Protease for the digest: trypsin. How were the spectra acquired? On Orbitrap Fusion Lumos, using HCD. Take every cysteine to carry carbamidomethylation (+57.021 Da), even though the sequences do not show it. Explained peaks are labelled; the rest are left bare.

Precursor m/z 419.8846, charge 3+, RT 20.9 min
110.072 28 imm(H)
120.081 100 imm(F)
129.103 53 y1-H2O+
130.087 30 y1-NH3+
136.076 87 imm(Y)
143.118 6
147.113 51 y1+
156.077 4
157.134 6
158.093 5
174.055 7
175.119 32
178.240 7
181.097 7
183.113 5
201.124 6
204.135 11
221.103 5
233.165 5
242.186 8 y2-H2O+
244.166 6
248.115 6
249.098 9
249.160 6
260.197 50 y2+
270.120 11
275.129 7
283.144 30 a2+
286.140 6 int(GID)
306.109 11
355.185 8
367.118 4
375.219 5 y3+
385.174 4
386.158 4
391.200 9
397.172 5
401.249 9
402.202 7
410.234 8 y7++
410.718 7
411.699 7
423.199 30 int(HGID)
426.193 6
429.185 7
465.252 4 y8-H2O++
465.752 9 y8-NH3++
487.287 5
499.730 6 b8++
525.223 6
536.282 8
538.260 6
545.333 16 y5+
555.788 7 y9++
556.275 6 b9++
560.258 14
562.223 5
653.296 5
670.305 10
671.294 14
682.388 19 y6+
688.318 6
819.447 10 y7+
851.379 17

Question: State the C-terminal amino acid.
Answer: Lysine, K.

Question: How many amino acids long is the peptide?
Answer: 10 residues long.

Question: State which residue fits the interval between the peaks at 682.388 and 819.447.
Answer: The interval measures 137.059 and matches histidine (H), residue mass 137.059.

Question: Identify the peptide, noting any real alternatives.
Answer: FYQHHGIDLK
ID confidence: almost certain, 99%

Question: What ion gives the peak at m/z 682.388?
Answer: The peak at m/z 682.388 is assigned to y6+, which represents the last 6 residues (HGIDLK), charge 1+.